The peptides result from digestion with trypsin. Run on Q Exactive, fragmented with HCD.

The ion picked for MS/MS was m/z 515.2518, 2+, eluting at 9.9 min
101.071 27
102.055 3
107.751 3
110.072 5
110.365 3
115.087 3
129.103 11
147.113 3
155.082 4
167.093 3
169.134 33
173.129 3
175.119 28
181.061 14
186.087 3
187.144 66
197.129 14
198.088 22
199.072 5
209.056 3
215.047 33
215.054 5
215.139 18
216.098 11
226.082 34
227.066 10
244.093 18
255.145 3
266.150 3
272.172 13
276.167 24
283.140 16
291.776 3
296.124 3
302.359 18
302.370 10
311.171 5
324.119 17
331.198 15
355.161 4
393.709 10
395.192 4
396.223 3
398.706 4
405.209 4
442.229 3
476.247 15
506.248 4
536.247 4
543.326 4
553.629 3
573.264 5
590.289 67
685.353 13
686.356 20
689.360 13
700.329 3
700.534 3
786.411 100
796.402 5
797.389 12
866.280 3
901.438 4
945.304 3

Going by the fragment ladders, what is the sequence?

Converting the precursor at m/z 515.2518 (2+) to neutral mass gives 1028.489 Da.

With water plus a proton (19.018) as the starting point, the y ladder from the C-terminus reads:
y1 175.119: +156.101 = R
y2 276.167: +101.048 = T
y3 405.209: +129.042 = E
y4 476.247: +71.038 = A
y5 590.289: +114.042 = N
y6 689.360: +99.071 = V
y7 786.411: +97.051 = P
y8 901.438: +115.027 = D
How far from the last y ion to MH+? 128.06 = Q

QDPVNAETR, calculated mass 1028.489 Da, is the peptide that was matched.

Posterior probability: 0.99
Fragment annotation: 175.119 = y1, 276.167 = y2, 405.209 = y3, 476.247 = y4, 590.289 = y5, 689.360 = y6, 786.411 = y7, 393.709 = y7^2, 901.438 = y8, 244.093 = b2, 573.264 = y5-NH3, 226.082 = b2-H2O, 227.066 = b2-NH3, 324.119 = b3-NH3, 536.247 = b5-H2O, 101.071 = a1, 216.098 = a2, 506.248 = parent-H2O^2, 169.134 = internal PV-CO, 186.087 = internal NA, 197.129 = internal PV, 311.171 = internal PVN, 102.055 = Imm-E